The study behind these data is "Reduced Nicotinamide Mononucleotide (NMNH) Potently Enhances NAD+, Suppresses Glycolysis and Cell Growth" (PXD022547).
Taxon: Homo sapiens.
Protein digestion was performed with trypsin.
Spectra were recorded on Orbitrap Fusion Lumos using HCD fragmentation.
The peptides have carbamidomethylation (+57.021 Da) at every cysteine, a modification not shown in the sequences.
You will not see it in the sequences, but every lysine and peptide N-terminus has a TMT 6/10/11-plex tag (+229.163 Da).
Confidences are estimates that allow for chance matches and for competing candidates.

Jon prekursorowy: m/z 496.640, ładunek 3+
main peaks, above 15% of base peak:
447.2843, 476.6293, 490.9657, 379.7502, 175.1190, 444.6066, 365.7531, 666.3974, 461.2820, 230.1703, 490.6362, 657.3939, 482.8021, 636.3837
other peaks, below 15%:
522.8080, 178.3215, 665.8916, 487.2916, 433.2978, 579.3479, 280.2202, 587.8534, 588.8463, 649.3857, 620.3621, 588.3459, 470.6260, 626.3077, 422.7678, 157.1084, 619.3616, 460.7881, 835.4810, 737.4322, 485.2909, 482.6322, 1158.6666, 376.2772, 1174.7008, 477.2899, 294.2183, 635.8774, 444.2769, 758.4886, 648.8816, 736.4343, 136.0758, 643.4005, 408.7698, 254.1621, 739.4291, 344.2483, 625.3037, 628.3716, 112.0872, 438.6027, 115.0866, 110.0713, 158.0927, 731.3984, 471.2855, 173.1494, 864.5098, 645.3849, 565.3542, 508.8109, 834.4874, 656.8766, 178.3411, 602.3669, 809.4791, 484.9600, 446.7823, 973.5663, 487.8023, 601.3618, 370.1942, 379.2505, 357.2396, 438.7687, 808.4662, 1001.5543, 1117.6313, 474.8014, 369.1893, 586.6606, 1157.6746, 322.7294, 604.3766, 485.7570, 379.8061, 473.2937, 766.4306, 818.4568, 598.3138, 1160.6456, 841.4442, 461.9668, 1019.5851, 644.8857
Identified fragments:
175.1190: y1
294.2183: b1^2+
422.7678: b3^2+
973.5663: b4
487.2916: b4^2+
522.8080: b5^2+
1157.6746: b6
579.3479: b6^2+
657.3939: b7^2+
157.1084: y1-H2O
158.0927: y1-NH3
648.8816: b7-NH3^2+
490.6362: prec-H2O^3+
490.9657: prec-NH3^3+
112.0872: R-NH3 immonium
230.1703: intact tag
649.3857: b7-NH3^2+ 13C
Suggested sequence: KQEEALRR
How sure: high
Formula: C58[13C]8H116N18[15N]2O18; Theoretical neutral mass: 1486.8986 Da; Cleavages seen: 6 of 7; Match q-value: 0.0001; Source protein: GRB10-interacting GYF protein 2 (GIGYF2, Q6Y7W6); Residues: 789-796; Species: Homo sapiens; Observed mass: 1486.898 Da